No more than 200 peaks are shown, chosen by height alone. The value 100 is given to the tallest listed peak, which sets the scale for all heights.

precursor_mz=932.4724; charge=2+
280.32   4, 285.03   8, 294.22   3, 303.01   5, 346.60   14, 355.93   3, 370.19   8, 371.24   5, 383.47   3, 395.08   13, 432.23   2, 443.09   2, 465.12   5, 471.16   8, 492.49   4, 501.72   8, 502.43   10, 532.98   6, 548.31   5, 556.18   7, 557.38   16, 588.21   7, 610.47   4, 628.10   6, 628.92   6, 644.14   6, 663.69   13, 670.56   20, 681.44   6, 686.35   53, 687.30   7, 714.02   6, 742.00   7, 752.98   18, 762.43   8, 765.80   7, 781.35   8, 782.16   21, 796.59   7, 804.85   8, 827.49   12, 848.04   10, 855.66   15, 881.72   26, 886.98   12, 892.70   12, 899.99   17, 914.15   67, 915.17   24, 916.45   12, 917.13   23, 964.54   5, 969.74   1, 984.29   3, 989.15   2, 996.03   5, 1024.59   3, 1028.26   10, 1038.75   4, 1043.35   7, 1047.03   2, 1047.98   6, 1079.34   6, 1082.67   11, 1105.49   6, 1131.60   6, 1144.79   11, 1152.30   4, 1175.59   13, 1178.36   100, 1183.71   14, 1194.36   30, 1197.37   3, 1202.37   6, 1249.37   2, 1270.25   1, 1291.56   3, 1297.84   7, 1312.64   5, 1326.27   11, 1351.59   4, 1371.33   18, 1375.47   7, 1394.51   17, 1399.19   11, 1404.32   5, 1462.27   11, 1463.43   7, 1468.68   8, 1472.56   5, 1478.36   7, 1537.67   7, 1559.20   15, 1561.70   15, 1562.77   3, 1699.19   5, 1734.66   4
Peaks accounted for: 294.22 (y2 +FK) | 881.72 (y7) | 1194.36 (y10 +PTD) | 557.38 (b5) | 670.56 (b6 +L)
Best match: [Delta:H(2)C(2)]-LFVGNLPTDITEEDFK (prob. 0.40); something else (prob. 0.60)
Neutral mass: 1862.930 Da

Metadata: Origin (species): Homo sapiens. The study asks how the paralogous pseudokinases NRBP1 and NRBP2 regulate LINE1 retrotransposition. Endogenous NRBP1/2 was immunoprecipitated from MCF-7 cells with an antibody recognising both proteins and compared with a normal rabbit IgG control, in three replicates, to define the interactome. Sample conditions: strain: MCF-7; material: cells; extract: immunoprecipitate, in-gel trypsin digest. The peptides result from digestion with trypsin. Fragments were measured at unit resolution, so match them within 0.5 m/z.